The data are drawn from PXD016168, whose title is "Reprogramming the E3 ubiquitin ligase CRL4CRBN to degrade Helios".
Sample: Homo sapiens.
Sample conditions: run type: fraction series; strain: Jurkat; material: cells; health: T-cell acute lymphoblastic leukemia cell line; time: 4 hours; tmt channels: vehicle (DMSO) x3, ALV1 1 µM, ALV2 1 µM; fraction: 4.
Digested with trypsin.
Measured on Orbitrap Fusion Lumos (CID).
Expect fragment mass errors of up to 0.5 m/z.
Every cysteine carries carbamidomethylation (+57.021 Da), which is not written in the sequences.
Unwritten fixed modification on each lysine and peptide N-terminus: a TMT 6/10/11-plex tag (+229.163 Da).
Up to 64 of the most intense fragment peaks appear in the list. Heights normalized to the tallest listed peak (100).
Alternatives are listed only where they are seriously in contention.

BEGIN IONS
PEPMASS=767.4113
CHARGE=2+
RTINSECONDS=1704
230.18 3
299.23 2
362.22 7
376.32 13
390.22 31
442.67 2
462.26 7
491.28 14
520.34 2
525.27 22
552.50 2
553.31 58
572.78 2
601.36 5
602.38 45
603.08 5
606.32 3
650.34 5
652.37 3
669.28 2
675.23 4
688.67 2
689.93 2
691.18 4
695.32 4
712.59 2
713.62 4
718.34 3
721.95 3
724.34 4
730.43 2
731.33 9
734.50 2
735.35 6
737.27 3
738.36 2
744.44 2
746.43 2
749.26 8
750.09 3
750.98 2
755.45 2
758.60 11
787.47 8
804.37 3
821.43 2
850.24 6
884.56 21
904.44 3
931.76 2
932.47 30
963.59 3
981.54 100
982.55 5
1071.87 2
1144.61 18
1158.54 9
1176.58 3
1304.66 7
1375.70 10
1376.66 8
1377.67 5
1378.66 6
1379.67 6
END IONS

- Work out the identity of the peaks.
  376.32 (y1), 602.38 (y3), 787.47 (y5), 884.56 (y6), 981.54 (y7), 491.28 (y7++), 1144.61 (y8), 390.22 (b1), 553.31 (b2), 650.34 (b3), 804.37 (b5), 932.47 (b6), 1158.54 (b8), 963.59 (y7-H2O), 362.22 (a1), 525.27 (a2), 904.44 (a6), 758.60 (prec-H2O++), 982.55 (y7 iso1)

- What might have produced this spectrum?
  CYPPGQPEK
Confidence in the match: 99%

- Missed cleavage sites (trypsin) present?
  None were missed.

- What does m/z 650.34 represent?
  The annotation at m/z 650.34 is b3, which stands for the first 3 residues (CYP), charge 1+.